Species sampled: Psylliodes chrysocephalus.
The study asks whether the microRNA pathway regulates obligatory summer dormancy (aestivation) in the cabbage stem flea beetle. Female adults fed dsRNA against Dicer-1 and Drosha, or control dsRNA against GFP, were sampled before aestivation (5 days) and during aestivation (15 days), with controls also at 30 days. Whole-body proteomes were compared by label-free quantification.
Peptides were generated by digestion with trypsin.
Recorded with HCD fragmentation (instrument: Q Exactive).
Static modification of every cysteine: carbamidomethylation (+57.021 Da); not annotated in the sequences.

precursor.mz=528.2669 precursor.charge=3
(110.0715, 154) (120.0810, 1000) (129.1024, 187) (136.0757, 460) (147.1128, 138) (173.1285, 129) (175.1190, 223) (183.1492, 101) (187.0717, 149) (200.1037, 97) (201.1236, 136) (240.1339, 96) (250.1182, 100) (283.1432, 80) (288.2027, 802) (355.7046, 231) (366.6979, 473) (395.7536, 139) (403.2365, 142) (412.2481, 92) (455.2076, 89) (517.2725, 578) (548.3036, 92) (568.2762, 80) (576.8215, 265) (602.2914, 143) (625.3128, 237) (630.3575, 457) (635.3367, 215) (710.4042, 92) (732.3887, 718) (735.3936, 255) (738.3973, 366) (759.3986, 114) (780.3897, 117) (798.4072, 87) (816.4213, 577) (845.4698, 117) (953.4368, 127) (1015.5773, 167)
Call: EKAQYFGELNDLR
ID confidence: firm, 99%
Lower-ranked matches: none
Elemental formula: C70H107N19O23
Precursor mass error: +0.1 ppm
Explained intensity: 50%
Backbone bonds with an ion: 6 of 12
Protein match: Myosin heavy chain, muscle (PSYICH_LOCUS1747, A0A9P0CBR1)
Organism: Psylliodes chrysocephalus
Precursor neutral mass: 1581.779 Da
Labelled peaks:
immonium F 120.0810
immonium Y 136.0757
y1 175.1190
internal GE 187.0717
internal AQ 200.1037
b2-18 240.1339
y2 288.2027
y4 517.2725
b5-18 602.2914
y5 630.3575
y6 759.3986
y7-18 798.4072
y7 816.4213
b8 953.4368